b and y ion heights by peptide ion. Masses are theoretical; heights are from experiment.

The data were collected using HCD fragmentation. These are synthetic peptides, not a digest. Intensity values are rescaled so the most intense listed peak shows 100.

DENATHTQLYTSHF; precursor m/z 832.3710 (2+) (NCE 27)
303.1452   100 = y2
996.4785   68 = y8
1133.5375   65 = y9
749.8315   64 = b13++
491.2249   60 = y4
654.2882   54 = y5
390.1772   52 = y3
1010.4537   52 = b9
710.3362   51 = y12++
359.1198   42 = b3
774.8575   41 = y13++
668.2634   37 = b6
1173.5171   36 = b10
430.1569   35 = b4
617.7962   34 = y10++
1234.5851   34 = y10
897.3697   30 = b8
653.3148   29 = y11++
769.3111   27 = b7
1361.5968   23 = b12
245.0768   22 = b2
531.2045   22 = b5
895.4308   22 = y7
567.2723   21 = y9++
767.3723   21 = y6
1274.5648   17 = b11
1305.6222   11 = y11

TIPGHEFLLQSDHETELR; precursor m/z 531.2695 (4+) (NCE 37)
288.2030   100 = y2
647.3359   80 = y5
986.4537   79 = y8
784.3948   73 = y6
585.2883   64 = y14+++
518.2933   63 = y4
215.1390   55 = b2
392.7010   50 = y6++
1114.5123   48 = y9
175.1190   36 = y1
744.3781   35 = y12++
614.3018   30 = y10++
1227.5964   29 = y10
899.4218   27 = y7
493.7305   23 = y8++
808.8994   23 = y13++
636.6464   22 = y16+++
670.8439   18 = y11++
557.7598   15 = y9++
417.2456   12 = y3
604.2955   10 = y15+++
1340.6804   6 = y11
782.3832   4 = b7

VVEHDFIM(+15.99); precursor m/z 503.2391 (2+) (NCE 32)
166.0532   100 = y1
727.3409   39 = b6
580.2725   29 = b5
840.4250   10 = b7
279.1373   9 = y2
199.1441   8 = b2
465.2456   5 = b4
807.3342   4 = y6
906.4026   4 = y7
678.2916   2 = y5
541.2327   1 = y4

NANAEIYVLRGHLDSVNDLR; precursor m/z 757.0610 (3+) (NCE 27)
828.9445   100 = y14++
1042.5479   100 = y18++
885.4865   75 = y15++
950.0078   75 = y16++
288.2030   71 = y2
985.5264   71 = y17++
186.0873   50 = b2
747.4128   25 = y13++
703.3734   21 = y6
991.4899   21 = b18++
300.1302   17 = b3
371.1674   17 = b4
697.8786   17 = y12++
818.4003   17 = y7
175.1190   8 = y1
500.2100   8 = b5
641.3365   8 = y11++
726.3913   8 = b13++
931.4843   8 = y8
1048.0320   8 = b19++
1125.5647   4 = y10

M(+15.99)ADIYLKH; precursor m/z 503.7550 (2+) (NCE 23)
156.0768   100 = y1
788.4301   40 = y6
219.0798   30 = b2
334.1067   20 = b3
560.3191   20 = y4
610.2542   20 = b5
673.4032   20 = y5
723.3382   20 = b6
284.1717   10 = y2
447.1908   10 = b4

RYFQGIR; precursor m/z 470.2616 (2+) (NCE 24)
175.1190   100 = y1
765.4042   78 = b6
783.4148   53 = y6
652.3202   39 = b5
620.3515   22 = y5
595.2987   17 = b4
326.6637   9 = b5++
467.2401   9 = b3
320.1717   6 = b2
473.2831   6 = y4
298.1530   4 = b4++
345.2245   3 = y3
383.2057   3 = b6++
288.2030   2 = y2
392.2110   2 = y6++

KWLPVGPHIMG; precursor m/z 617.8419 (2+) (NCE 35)
458.2636   100 = b8++
807.4182   76 = y8
428.2656   56 = b3
611.2970   29 = y6
920.5023   25 = y9
315.1815   23 = b2
207.0798   15 = y2
554.2755   15 = y5
915.5200   15 = b8
681.4083   13 = b6
457.2228   11 = y4
514.8057   11 = b9++
404.2127   8 = y8++
710.3654   6 = y7
778.4610   6 = b7
624.3868   5 = b5
1106.5815   5 = y10
320.1638   4 = y3
580.3259   3 = b10++
525.3184   1 = b4
1028.6040   1 = b9

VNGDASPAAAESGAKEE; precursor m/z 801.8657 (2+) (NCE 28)
1059.4952   100 = y11
1146.5273   39 = y12
820.3683   19 = y8
620.2886   18 = y6
1217.5645   17 = y13
214.1186   16 = b2
1389.6128   16 = y15
749.3312   12 = y7
891.4054   12 = y9
405.1980   10 = y3
530.2513   10 = y11++
386.1670   9 = b4
533.2566   8 = y5
544.2361   7 = b6
695.3101   7 = y15++
962.4425   7 = y10
271.1401   5 = b3
752.3315   5 = y16++
457.2041   4 = b5
573.7673   4 = y12++
1332.5914   4 = y14
277.1030   3 = y2
476.2351   3 = y4
712.3260   3 = b8
728.3392   3 = b16++
983.4429   3 = b11
148.0604   2 = y1
641.2889   2 = b7
854.4003   2 = b10
1198.5334   2 = b14
609.2858   1 = y13++
1503.6558   1 = y16

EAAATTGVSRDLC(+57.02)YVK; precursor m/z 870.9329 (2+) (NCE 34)
1297.6569   100 = y11
1398.7046   98 = y12
272.1241   95 = b3
147.1128   83 = y1
1196.6093   82 = y10
201.0870   81 = b2
246.1812   61 = y2
1495.6846   52 = b14
1332.6212   50 = b13
1059.5065   49 = b11
1469.7417   46 = y13
1040.5193   38 = y8
409.2445   35 = y3
770.8931   31 = y14++
682.3593   28 = y5
735.3745   28 = y13++
1172.5906   28 = b12
1594.7529   28 = b15
343.1612   27 = b4
806.4116   24 = y15++
569.2752   23 = y4
699.8559   21 = y12++
1139.5878   17 = y9
1540.7788   17 = y14
788.3785   14 = b9
444.2089   13 = b5
649.3321   12 = y11++
797.3862   10 = y6
944.4796   10 = b10
666.8143   9 = b13++
545.2566   7 = b6
598.8082   7 = y10++
953.4873   7 = y7
530.2569   6 = b11++
602.2780   6 = b7
586.7990   4 = b12++
701.3464   4 = b8
748.3459   4 = b14++
570.2975   3 = y9++
1611.8159   3 = y15